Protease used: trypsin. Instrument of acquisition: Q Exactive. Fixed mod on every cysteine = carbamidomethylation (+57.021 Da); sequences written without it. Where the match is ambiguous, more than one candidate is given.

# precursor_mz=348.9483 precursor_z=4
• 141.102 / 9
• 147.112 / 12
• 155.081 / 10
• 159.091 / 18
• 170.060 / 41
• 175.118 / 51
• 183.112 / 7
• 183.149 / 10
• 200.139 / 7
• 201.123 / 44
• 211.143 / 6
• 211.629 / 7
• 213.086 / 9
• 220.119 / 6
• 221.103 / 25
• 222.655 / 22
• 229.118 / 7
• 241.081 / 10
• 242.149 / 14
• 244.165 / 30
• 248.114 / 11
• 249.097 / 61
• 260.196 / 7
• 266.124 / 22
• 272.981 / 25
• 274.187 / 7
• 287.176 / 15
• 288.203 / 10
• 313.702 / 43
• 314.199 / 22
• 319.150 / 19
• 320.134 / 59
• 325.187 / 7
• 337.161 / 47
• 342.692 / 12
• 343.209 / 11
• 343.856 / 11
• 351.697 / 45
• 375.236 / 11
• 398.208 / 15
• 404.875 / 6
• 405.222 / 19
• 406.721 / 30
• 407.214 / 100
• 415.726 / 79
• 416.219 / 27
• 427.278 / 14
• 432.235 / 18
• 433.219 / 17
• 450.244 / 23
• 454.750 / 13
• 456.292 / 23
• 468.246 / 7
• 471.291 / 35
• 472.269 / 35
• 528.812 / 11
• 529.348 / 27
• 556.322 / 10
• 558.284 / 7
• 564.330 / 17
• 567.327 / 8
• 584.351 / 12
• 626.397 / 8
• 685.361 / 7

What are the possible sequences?
#1 QHALLQEELRR: 99%

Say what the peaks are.
175.118 y1
222.655 y3++
242.149 internal-LQ
248.114 b2-H2O
249.097 b2-NH3
266.124 b2
287.176 y4++
319.150 b3-H2O
320.134 b3-NH3
337.161 b3
342.692 y5-H2O++
351.697 y5++
406.721 y6-H2O++
407.214 y6-NH3++
415.726 y6++
427.278 y3-NH3
432.235 b4-H2O
433.219 b4-NH3
450.244 b4
472.269 y7++
528.812 y8++
556.322 y4-NH3
564.330 y9++
685.361 y5-NH3

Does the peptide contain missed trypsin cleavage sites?
1 (after R10).

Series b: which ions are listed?
b2, b3 and b4.

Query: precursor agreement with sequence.
Theory gives m/z 348.9481; the error is then +0.5 ppm.

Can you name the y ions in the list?
y1, y3, y4, y5, y6, y7, y8 and y9.